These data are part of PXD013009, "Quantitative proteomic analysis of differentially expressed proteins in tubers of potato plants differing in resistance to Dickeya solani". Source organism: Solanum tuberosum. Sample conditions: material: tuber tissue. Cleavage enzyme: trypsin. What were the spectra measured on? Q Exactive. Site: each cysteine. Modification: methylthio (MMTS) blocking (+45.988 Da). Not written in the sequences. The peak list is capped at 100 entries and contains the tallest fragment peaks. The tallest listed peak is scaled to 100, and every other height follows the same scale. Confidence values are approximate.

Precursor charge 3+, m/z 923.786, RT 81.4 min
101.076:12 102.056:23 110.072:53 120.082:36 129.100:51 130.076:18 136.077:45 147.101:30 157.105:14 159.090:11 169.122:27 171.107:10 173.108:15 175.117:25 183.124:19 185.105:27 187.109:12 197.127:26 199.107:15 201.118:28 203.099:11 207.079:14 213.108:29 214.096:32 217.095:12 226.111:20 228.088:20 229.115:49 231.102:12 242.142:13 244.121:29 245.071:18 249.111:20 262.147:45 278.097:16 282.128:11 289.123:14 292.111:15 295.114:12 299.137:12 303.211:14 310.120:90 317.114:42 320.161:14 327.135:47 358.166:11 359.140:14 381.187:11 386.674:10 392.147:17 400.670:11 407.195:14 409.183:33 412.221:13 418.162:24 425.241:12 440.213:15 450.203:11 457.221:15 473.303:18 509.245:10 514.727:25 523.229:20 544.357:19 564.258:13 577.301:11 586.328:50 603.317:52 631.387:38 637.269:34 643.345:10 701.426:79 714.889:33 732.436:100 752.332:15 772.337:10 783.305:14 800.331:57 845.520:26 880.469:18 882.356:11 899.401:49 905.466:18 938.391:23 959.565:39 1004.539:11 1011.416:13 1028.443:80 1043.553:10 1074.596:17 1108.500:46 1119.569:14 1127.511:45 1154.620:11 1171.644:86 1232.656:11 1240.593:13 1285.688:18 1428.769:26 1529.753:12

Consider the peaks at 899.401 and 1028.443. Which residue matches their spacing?
The spacing comes out at 129.042. That corresponds to glutamate (E), residue mass 129.043.

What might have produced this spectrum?
DGHVNNYVEVLDENPDNITSAAVRK
Match probability: 99%

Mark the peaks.
y2 303.21
y5 544.36
y6 631.39
y7 732.44
y8 845.52
y9 959.57
y10 1074.60
y11 1171.64
y11 2+ 586.33
y12 1285.69
y12 2+ 643.35
y14 1529.75
b4 409.18
b5 523.23
b6 637.27
b7 800.33
b7 2+ 400.67
b8 899.40
b8 2+ 450.20
b9 1028.44
b9 2+ 514.73
b10 1127.51
b10 2+ 564.26
b11 1240.59
y11-NH3 1154.62
b7-NH3 783.31
b9-NH3 1011.42
a4 381.19
a7 772.34
internal PDNI 440.21
imm. E 102.06
imm. H 110.07
imm. Y 136.08